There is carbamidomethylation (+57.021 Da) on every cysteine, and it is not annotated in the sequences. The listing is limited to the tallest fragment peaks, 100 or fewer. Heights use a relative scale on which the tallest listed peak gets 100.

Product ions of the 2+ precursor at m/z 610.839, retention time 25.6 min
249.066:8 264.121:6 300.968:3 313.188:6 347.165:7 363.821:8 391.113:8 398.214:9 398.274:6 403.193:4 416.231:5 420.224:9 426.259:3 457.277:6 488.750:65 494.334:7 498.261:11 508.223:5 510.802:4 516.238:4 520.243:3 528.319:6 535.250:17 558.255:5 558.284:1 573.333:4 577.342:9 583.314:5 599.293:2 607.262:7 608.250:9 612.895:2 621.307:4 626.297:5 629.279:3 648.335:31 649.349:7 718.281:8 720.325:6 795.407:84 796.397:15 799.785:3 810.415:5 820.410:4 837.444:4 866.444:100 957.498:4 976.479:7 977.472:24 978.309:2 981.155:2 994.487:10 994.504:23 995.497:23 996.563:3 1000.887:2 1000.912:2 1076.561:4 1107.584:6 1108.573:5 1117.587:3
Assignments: 420.224 (y3) | 535.250 (y4) | 648.335 (y5) | 795.407 (y6) | 398.214 (y6++) | 866.444 (y7) | 994.504 (y8) | 1107.584 (y9) | 573.333 (b5) | 976.479 (y8-H2O) | 977.472 (y8-NH3) | 488.750 (y8-H2O++) | 313.188 (LQA internal)
Peptide: LLQAFLDCLK - 99%
Explained intensity: 59%
Backbone bonds with an ion: 7 of 9
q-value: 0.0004
Taxon: Pichia kluyveri

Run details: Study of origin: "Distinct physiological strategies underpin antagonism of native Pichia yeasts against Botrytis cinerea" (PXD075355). Species in the dataset: Pichia kudriavzevii and Pichia kluyveri. Sample conditions: material: cells from culture; treatment: mono-culture. Protease: trypsin. Mass spectrometer: timsTOF Pro.